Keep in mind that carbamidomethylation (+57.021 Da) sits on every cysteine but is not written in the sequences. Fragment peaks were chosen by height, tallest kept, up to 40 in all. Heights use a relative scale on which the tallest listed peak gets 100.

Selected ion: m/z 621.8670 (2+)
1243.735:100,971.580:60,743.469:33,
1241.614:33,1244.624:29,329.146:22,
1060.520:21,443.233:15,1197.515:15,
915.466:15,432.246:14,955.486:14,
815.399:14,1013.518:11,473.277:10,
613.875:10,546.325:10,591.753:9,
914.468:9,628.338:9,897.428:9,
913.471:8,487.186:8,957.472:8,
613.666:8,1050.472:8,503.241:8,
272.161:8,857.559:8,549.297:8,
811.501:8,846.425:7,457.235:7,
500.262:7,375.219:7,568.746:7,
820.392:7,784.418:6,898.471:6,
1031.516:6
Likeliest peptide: GK[hydroxyisobutyryl]DIVVLGVEK (prob. 0.40) or another sequence or form (prob. 0.60)
Precursor neutral mass: 1241.719 Da
Peak identities: {"b2": 272.161, "y3": 375.219, "y4": 432.246, "y7": 743.469, "b7": 811.501, "y9": 971.580}

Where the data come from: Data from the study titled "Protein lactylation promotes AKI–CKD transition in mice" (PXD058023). organism=Mus musculus. Experimental condition: material: kidney. Cleavage enzyme: trypsin. These spectra were measured on timsTOF Pro. Note that fragments of known charge are reported as if singly charged.